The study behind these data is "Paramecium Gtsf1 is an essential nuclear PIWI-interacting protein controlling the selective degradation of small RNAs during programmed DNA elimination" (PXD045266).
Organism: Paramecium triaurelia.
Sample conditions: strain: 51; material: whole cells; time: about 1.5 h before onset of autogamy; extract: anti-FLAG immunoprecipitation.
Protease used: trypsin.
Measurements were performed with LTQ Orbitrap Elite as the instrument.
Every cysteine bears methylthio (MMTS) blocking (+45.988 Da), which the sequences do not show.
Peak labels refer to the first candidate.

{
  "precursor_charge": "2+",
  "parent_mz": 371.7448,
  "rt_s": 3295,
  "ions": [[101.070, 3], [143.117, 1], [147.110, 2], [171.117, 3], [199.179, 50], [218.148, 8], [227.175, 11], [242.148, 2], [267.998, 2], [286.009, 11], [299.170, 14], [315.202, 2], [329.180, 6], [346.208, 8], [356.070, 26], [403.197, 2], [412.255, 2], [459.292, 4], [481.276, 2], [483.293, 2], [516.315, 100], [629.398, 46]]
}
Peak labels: [(101.07, "imm Q"), (147.11, "y(1)"), (199.18, "a(2)"), (218.15, "y(2)"), (227.18, "b(2)"), (242.15, "int(LQ)"), (299.17, "int(GLQ)"), (315.20, "y(6)(2+)"), (329.18, "y(3)-17"), (346.21, "y(3)"), (412.26, "int(LGLQ)"), (459.29, "y(4)"), (516.32, "y(5)"), (629.40, "y(6)")]
Shortlist:
1. LLGLQAK (0.50)
2. LLGIQAK (0.50)
These differ only by I and L, which have the same mass.